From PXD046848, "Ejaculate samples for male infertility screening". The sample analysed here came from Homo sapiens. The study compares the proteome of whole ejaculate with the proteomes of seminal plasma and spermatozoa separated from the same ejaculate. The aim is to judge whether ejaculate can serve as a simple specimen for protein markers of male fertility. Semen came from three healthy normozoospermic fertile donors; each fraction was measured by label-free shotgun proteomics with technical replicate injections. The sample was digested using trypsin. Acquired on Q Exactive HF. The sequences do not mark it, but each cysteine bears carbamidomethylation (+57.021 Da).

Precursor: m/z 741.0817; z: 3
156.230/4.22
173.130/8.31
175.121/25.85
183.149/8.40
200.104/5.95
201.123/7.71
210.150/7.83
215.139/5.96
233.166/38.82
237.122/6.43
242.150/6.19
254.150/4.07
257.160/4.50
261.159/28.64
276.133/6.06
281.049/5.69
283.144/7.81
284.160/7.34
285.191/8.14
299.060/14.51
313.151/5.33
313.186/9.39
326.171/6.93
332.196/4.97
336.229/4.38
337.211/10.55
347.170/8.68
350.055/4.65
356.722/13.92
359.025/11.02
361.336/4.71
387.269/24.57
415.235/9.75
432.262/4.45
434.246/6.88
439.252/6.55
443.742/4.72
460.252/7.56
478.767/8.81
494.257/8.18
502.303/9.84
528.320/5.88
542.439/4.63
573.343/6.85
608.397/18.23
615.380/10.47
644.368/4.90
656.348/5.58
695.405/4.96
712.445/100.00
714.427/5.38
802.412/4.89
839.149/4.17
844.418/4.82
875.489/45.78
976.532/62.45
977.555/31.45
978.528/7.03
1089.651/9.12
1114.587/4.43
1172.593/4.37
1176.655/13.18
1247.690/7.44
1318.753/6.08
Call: LFAGALAGTTAASLTYPLDLVR (0.99)
Mods: none
Chemical formula: C102H165N25O30
Monoisotopic mass: 2220.2154 Da
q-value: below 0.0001
Source protein: Mitochondrial coenzyme A transporter SLC25A42 (SLC25A42, Q86VD7)
Protein positions: 135-156
Taxon: Homo sapiens
Order taken from the database: L1-F2, G4-A5, G8-T10, L20-V21
Assignments: y1 175.121, int. AGA 200.104, int. SL 201.123, int. LT 215.139, a2 233.166, int. GAL 242.150, y2-NH3 257.160, b2 261.159, int. FAG 276.133, int. AGAL 313.186, int. PLD 326.171, b3 332.196, int. FAGA 347.170, y6²⁺ 356.722, y3 387.269, a5 432.262, int. PLDL 439.252, b5 460.252, y4 502.303, b6 573.343, y5 615.380, b7 644.368, y6-NH3 695.405, y6 712.445, y7 875.489, y8 976.532, y9 1089.651, b13-H2O 1114.587, y10 1176.655, y11 1247.690, y12 1318.753